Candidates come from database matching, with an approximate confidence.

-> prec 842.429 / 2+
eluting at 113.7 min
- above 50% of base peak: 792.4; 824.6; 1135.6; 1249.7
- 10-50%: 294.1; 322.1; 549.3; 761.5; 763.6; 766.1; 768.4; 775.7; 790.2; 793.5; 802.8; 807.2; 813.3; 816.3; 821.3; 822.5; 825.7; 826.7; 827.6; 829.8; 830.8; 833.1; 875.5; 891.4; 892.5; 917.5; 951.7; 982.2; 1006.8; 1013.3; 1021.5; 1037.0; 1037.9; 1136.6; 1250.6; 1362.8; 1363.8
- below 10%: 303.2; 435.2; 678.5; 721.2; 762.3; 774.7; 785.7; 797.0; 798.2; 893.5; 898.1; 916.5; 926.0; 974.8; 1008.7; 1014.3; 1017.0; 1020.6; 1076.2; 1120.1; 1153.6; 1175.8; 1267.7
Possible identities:
1. [+57.0215]-TYINPFVNFLDQR	0.80
Identified fragments: y(2) 303.2 | b(2) 322.1 | b(3) 435.2 | b(4) 549.3 | y(5) 678.5 | y(12)²⁺ 763.6 | y(6) 792.4 | b(7)-NH3 875.5 | y(7) 891.4 | b(7) 892.5 | b(7) M+1 893.5 | y(8)-H2O 1020.6 | y(8)-NH3 1021.5 | y(9) 1135.6 | y(9) M+1 1136.6 | b(9) 1153.6 | y(10) 1249.7 | y(10) M+1 1250.6 | y(11) 1362.8 | y(11) M+1 1363.8

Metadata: The material is from Rattus norvegicus. Conditions of this sample: strain: A10 (ATCC CRL-1476); material: aortic vascular smooth muscle cells; medium: high glucose DMEM with 10% fetal bovine serum; treatment: rabbit serum control pull-down; extract: immunoprecipitate eluate. Peptides were produced with trypsin as the protease. Note that the data were acquired on LTQ Orbitrap Elite with CID fragmentation. The fragment scans are low resolution (about ±0.5 m/z).